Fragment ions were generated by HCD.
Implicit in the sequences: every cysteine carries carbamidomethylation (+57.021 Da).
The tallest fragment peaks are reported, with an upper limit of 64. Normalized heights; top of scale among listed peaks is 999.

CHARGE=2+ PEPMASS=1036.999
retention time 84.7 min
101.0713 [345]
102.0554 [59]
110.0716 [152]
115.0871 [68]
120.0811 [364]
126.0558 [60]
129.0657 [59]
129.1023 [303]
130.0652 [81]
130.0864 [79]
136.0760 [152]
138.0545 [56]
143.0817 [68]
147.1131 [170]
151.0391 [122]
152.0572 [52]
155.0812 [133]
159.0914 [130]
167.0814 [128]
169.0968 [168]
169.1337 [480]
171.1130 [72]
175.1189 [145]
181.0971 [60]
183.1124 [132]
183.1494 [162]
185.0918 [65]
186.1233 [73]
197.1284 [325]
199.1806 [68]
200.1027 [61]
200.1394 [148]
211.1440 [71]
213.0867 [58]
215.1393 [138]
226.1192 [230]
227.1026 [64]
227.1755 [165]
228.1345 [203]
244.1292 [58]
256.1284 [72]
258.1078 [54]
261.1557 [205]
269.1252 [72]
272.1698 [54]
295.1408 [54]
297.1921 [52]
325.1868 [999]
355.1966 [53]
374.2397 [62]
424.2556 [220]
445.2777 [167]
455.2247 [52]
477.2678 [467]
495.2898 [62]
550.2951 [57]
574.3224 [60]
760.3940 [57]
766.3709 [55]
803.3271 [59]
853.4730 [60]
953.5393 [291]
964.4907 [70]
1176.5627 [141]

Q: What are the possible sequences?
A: PVQVAEGSEPDGFWEALGGK (near certain, 99%)

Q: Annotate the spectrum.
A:
mz,ion
101.0713,Q immonium
102.0554,E immonium
120.0811,F immonium
129.1023,y1-H2O
130.0864,y1-NH3
147.1131,y1
159.0914,W immonium
169.1337,a2
171.1130,int. VA
185.0918,int. PD-CO
186.1233,y2-H2O
197.1284,b2
200.1394,int. VQ-CO
213.0867,int. PD
227.1026,int. EP
228.1345,int. VQ
244.1292,y3-NH3
258.1078,int. AEG
261.1557,y3
297.1921,a3
325.1868,b3
374.2397,y4
424.2556,b4
445.2777,y5
495.2898,b5
574.3224,y6
760.3940,y7
964.4907,y9
1176.5627,y11

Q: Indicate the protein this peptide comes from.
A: Gelsolin (GSN, P06396), residues 629 to 648.